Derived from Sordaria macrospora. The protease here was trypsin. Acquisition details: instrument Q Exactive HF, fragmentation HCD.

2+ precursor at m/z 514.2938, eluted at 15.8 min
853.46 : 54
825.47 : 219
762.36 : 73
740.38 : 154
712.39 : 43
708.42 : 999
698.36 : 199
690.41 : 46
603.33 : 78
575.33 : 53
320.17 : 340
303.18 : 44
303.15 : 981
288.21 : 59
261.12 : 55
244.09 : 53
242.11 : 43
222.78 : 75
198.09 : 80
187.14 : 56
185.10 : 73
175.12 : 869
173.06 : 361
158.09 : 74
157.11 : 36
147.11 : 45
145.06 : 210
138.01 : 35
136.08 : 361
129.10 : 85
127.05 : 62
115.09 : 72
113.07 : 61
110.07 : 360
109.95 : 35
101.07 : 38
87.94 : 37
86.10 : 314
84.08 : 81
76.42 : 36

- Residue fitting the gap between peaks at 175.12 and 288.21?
  The gap equals 113.09 and corresponds to leucine or isoleucine (L/I), which has a residue mass of 113.08.

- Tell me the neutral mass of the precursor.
  Taking the proton mass 1.00728 off the m/z and then multiplying by 2 gives 1026.573 Da.

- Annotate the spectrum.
  - imm. L/I, 86.10
- imm. H, 110.07
- imm. Y, 136.08
- y1-H2O, 157.11
- y1-NH3, 158.09
- y1, 175.12
- y2, 288.21
- b2-NH3, 303.15
- b2, 320.17
- a5, 575.33
- b5, 603.33
- y6-H2O, 690.41
- y6, 708.42
- a6, 712.39
- b6, 740.38

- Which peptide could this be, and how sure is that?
  YRPSVHLR
Est. probability: 95%
Lower-ranked matches: n/a

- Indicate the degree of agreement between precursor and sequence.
  With a calculated m/z of 514.2934, the error comes to +0.7 ppm.

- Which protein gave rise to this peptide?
  3-hydroxybutyryl-CoA dehydrogenase (SMACR_07053, A0A8S8ZZ37), residues 289 to 296.